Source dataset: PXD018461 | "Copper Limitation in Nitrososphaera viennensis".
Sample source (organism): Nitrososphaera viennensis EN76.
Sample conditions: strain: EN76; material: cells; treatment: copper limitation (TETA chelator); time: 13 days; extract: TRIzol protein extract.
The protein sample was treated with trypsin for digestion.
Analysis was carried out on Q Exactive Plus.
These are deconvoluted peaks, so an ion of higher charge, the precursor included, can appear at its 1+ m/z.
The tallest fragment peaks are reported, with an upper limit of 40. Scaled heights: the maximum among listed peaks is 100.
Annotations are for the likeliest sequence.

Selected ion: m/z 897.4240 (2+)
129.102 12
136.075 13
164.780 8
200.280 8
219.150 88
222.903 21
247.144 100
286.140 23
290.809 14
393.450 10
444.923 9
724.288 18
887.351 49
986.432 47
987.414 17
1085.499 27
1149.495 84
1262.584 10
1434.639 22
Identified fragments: y6 (724.288) | y7 (887.351) | y8 (986.432) | y9 (1149.495) | y10 (1262.584) | y12 (1434.639) | b2 (247.144) | y9-CH4SO (1085.499) | a2 (219.150) | internal LDG (286.140) | imm. Y (136.075)
ID: VFLDGLYVYSREEGM[+15.9949], probability 0.99
Elemental formula: C81H120N18O26S; Error: -0.4 ppm; Matched intensity: 83%; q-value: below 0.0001; Source protein: Large ribosomal subunit protein uL6 (rpl6p, A0A060HGG4); Protein positions: 173-187; Order not shown by the fragments: V1-F2, D4-G5, S10-M15